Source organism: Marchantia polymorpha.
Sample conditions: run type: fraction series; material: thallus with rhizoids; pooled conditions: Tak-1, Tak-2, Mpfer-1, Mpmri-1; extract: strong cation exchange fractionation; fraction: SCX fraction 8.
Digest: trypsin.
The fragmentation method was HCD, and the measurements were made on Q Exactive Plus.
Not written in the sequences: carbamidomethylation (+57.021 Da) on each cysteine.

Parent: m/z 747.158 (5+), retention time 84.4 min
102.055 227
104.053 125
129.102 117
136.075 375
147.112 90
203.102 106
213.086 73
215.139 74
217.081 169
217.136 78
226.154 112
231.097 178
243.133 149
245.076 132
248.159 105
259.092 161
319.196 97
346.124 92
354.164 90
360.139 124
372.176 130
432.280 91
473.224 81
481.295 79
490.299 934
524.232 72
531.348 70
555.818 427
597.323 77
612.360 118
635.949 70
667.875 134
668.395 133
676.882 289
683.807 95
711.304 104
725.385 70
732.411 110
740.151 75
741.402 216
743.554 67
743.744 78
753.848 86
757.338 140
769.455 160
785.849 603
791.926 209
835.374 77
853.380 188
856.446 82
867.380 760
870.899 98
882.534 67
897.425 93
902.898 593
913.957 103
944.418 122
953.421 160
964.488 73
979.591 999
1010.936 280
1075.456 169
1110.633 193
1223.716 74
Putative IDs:
1) KPEEIGAGDQGHM[+15.9949]FGYATDETEELMPLTHVLATK (0.99)
Modifications: oxidation on M13; Monoisotopic mass: 3730.7495 Da; Share of listed intensity explained: 92%; Backbone bonds with an ion: 24 of 33; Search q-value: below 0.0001; Source protein: S-adenosylmethionine synthase (AXG93_2167s1240, A0A176W434); Species: Marchantia polymorpha; Order taken from the database: K1-P2, E3-I5, G6-A7, G8-D9, Q10-M13, T28-H29
Marked peaks:
102.055 227 imm(E)
104.053 125 imm(M)
129.102 117 y1-H2O
136.075 375 imm(Y)
147.112 90 y1
203.102 106 int. ET-CO
213.086 73 int. ET-H2O
215.139 74 int. LT
217.081 169 int. TD
217.136 78 unknown
226.154 112 b2
231.097 178 int. ET
243.133 149 int. EI
245.076 132 int. DE
248.159 105 y2
259.092 161 int. EE
319.196 97 y3
346.124 92 int. TDE
354.164 90 int. EEI-H2O
360.139 124 int. ETE
372.176 130 int. EEI
432.280 91 y4
473.224 81 int. TEEL
481.295 79 y9-H2O²⁺
490.299 934 y9²⁺
524.232 72 b15³⁺
531.348 70 y5
555.818 427 y10²⁺
597.323 77 b5
612.360 118 y11²⁺
635.949 70 b18³⁺
667.875 134 y12-H2O²⁺
668.395 133 unknown
676.882 289 y12²⁺
683.807 95 b13²⁺
711.304 104 unknown
725.385 70 b7
732.411 110 unknown
740.151 75 unknown
741.402 216 y13²⁺
743.554 67 precursor-H2O⁵⁺
743.744 78 precursor-NH3⁵⁺
753.848 86 unknown
757.338 140 b14²⁺
769.455 160 y7
785.849 603 b15²⁺
791.926 209 y14²⁺
835.374 77 unknown
853.380 188 unknown
856.446 82 y15²⁺
867.380 760 b16²⁺
870.899 98 unknown
882.534 67 y8
897.425 93 b9
902.898 593 b17²⁺
913.957 103 y16²⁺
944.418 122 b18-H2O²⁺
953.421 160 b18²⁺
964.488 73 y17²⁺
979.591 999 y9
1010.936 280 b19²⁺
1075.456 169 b20²⁺
1110.633 193 y10
1223.716 74 y11